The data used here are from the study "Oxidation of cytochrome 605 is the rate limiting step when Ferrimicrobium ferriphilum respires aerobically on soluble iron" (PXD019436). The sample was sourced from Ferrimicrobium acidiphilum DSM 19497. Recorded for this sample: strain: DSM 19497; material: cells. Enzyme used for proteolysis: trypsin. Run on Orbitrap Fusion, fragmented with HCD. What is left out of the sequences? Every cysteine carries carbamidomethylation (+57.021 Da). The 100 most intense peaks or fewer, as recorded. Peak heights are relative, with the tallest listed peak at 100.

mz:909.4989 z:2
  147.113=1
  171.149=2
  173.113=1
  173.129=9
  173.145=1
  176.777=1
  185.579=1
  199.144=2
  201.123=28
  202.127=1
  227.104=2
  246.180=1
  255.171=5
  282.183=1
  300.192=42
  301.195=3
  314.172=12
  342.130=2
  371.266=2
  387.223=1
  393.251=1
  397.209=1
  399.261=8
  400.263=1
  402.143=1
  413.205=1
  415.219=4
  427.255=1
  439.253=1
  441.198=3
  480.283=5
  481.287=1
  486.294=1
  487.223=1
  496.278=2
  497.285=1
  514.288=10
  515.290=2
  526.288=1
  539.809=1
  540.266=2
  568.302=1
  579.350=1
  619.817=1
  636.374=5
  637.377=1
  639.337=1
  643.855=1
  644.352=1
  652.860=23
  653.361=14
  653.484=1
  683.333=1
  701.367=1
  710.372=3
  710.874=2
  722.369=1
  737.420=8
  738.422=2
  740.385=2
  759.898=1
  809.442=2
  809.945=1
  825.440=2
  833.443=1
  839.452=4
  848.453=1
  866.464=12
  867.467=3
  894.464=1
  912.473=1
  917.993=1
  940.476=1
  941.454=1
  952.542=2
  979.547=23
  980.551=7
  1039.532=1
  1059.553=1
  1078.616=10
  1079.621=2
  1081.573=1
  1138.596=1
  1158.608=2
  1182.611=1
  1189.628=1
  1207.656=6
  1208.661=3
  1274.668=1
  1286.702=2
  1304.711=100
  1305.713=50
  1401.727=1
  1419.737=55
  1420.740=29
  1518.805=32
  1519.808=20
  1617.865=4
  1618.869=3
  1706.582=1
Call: SLVVDPEVLETGVSFVK
Confidence: confident
Calculated monoisotopic mass: 1816.9822 Da
Precursor error: +0.6 ppm
Bonds covered: 15 of 16
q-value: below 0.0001
Observed mass: 1816.983 Da
Order not fixed by the main ion series: S1-L2
Peaks accounted for: y12 at 1304.711; y13 at 1419.737; y12 isotope at 1305.713; b3 at 300.192; y14 at 1518.805; y13 isotope at 1420.740; b2 at 201.123; y12^2 at 652.860; y9 at 979.547; y14 isotope at 1519.808; y12^2 isotope at 653.361; y8 at 866.464; int. VVD at 314.172; b5 at 514.288; y10 at 1078.616; a2 at 173.129; b4 at 399.261; y7 at 737.420; y9 isotope at 980.551; y11 at 1207.656; y4 at 480.283; y6 at 636.374; y15 at 1617.865; b8 at 839.452; b3 isotope at 301.195; y8 isotope at 867.467; y13^2 at 710.372; y15 isotope at 1618.869; int. VDPE at 441.198; y11 isotope at 1208.661; y15^2 at 809.442; y10 isotope at 1079.621; int. PE at 227.104; a4 at 371.266; y12-18 at 1286.702; b7 at 740.385; int. VV-28 at 171.149; b5-18 at 496.278; int. VV at 199.144; int. DPE at 342.130; y7 isotope at 738.422; b9 at 952.542; y13^2 isotope at 710.874; b5 isotope at 515.290; a5 at 486.294; y3 at 393.251; y15^2 isotope at 809.945; b7-18 at 722.369; b2 isotope at 202.127; y1 at 147.113; y8-18 at 848.453; y13-18 at 1401.727; int. PEVLE at 568.302; y13-18^2 at 701.367; b4 isotope at 400.263; y5 at 579.350; y6 isotope at 637.377; b10 at 1081.573; b3-18 at 282.183; y12-17^2 at 644.352; int. PEVL at 439.253; y12-18^2 at 643.855; y10^2 at 539.809; b5-18 isotope at 497.285; y4 isotope at 481.287; int. LVVD at 427.255; y2 at 246.180